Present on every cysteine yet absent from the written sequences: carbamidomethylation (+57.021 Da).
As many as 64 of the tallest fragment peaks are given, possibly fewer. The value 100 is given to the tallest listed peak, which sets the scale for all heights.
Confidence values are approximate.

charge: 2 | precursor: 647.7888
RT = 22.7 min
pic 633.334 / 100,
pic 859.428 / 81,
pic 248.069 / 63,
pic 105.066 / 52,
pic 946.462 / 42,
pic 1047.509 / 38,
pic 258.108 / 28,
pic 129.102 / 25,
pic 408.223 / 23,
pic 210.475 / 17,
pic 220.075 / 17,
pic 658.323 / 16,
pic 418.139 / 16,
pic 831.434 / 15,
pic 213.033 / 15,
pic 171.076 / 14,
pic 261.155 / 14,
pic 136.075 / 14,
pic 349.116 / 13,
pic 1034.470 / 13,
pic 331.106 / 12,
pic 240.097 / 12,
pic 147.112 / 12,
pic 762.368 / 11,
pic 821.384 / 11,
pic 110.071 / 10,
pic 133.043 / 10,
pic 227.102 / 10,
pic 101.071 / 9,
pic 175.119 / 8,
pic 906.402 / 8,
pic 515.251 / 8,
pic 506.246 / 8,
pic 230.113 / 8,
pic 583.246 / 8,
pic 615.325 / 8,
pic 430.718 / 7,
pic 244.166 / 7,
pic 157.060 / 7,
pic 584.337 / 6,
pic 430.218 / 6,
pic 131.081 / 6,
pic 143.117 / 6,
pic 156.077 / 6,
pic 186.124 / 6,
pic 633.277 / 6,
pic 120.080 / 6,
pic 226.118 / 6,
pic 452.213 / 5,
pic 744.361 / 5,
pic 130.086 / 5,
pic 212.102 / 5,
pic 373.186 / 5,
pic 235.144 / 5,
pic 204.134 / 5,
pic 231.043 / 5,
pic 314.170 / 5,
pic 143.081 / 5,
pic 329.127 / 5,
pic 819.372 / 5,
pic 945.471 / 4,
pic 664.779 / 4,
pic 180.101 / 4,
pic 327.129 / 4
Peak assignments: 633.334 (y6+) | 859.428 (y8+) | 248.069 (b2+) | 946.462 (y9+) | 1047.509 (y10+) | 129.102 (y1-H2O+) | 408.223 (y4+) | 220.075 (a2+) | 418.139 (b4-H2O+) | 261.155 (y3+) | 349.116 (b3+) | 331.106 (b3-H2O+) | 147.112 (y1+) | 133.043 (imm(C(cam))) | 227.102 (int PE) | 101.071 (imm(Q)) | 515.251 (y10-H2O++) | 430.218 (y8++) | 186.124 (y2-H2O+) | 120.080 (imm(F)) | 226.118 (int PQ) | 452.213 (int PEPQ) | 744.361 (y7-H2O+) | 130.086 (y1-NH3+) | 373.186 (int PQF) | 204.134 (y2+)
Sequence: SCTSPEPQFGGK
Conf.: 0.99
Mods: only the fixed ones
Chemical formula: C54H83N15O20S
Theoretical neutral mass: 1293.5660 Da
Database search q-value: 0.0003
From protein: Uncharacterized protein LOC116292757 (LOC116292757, A0A6P8HHW8)
Order taken from the database: S1-C2, P5-E6, P7-Q8

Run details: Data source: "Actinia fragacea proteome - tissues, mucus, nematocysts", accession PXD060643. Sample organism: Actinia fragacea. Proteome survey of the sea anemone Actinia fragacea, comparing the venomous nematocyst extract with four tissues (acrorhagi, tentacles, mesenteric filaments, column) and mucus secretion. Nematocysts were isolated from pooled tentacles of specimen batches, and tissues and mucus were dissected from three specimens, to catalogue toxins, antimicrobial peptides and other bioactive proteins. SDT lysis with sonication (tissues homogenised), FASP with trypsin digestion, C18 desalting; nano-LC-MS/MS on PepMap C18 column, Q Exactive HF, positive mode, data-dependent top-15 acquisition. Enzymatic digestion was performed using trypsin. The instrument was Q Exactive HF.